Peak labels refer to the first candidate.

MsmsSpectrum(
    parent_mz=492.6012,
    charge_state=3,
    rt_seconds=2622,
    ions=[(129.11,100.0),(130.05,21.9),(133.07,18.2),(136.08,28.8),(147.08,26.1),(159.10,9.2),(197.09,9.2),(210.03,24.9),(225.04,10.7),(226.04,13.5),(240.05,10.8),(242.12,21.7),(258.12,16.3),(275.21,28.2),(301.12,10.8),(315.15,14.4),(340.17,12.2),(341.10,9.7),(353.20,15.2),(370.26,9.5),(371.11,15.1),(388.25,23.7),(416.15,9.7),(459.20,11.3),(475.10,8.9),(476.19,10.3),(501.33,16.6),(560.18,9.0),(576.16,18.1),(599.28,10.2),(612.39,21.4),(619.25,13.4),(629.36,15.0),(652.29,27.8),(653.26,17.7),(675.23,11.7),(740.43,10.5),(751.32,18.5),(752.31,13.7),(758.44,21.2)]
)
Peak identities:
y1 +K	147.08
y2 +K	275.21
y3 +L	388.25
y4 +I	501.33
y5 +Q	629.36
y5++	315.15
y6 +E	758.44
b1 +(+43.01)-D	159.10
b4 +KAT	459.20
b5 +C(+57.02)	619.25
y1-H2O	129.11
y2-NH3	258.12
y3-H2O	370.26
y5-NH3	612.39
b3-H2O or y8+++	340.17
Likeliest peptide: (+43.01)-DKATC(+57.02)VEQILKK - very likely
Calculated monoisotopic mass: 1474.7814 Da
Matched intensity: 47%
Backbone bonds with an ion: 9 of 11
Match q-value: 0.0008
Precursor neutral mass: 1474.782 Da

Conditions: Proteolytic enzyme: trypsin. Acquired with HCD fragmentation. Fragments were measured at unit resolution, so match them within 0.5 m/z.